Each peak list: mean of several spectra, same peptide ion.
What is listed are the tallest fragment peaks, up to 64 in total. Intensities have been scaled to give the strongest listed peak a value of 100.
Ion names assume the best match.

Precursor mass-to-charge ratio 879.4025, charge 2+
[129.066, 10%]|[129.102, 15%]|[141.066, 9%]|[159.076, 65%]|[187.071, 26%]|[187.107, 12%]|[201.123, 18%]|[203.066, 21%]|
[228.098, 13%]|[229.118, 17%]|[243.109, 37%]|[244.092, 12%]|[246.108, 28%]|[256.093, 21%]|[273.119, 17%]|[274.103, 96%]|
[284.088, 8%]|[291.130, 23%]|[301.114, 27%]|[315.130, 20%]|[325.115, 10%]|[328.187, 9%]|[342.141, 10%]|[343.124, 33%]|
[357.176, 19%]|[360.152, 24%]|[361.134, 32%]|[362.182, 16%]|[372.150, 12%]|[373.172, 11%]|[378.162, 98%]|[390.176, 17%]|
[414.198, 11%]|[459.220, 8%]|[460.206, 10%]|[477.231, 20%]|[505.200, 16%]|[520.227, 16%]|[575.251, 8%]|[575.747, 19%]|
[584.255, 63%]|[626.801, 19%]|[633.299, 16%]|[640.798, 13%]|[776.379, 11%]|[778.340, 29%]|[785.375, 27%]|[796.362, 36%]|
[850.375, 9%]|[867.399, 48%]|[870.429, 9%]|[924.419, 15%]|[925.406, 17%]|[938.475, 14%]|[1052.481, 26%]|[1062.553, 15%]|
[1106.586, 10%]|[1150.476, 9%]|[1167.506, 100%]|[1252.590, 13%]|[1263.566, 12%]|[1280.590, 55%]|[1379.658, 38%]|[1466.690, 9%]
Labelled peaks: b2 +GA = 129.07; b3 +N = 243.11; b4 +F = 390.18; b5 +D = 505.20; b6 +K = 633.30; b7 +Y = 796.36; b8 +A = 867.40; b9 +G = 924.42; b10 +Q = 1052.48; b11 +D = 1167.51; b11++ = 584.26; b12 +I = 1280.59; b12++ = 640.80; b13 +V = 1379.66; b14 +S = 1466.69; y2-H2O = 159.08; y3-H2O = 274.10; y4-H2O = 361.13; y5-H2O = 460.21; b8-NH3 = 850.38; b11-NH3 = 1150.48; b11-H2O++ = 575.25; b11-NH3++ = 575.75; b12-NH3 = 1263.57; a4 = 362.18; a12 = 1252.59; int N[Deamidated]A = 187.07; int VS = 187.11; int DI-CO = 201.12; int SN[Deamidated] = 203.07; int DI = 229.12; int QD = 244.09; int GQD = 301.11; int DIV = 328.19; int QDI = 357.18; int AGQD = 372.15; int VSN[Deamidated]A = 373.17; int GQDI = 414.20
Peptide call: GANFDKYAGQDIVSN[Deamidated]AS
Assignment confidence: confident
Mods: deamidation on N15 | Monoisotopic mass: 1756.7904 Da | Intensity explained: 65% | Cleavages seen: 13 of 16 | Protein match: Glyceraldehyde-3-phosphate dehydrogenase A (gapA, P0A9B2) | Order taken from the database: G1-A2, N15-S17

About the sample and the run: The sample comes from Escherichia coli. The experiment used HCD for fragmentation.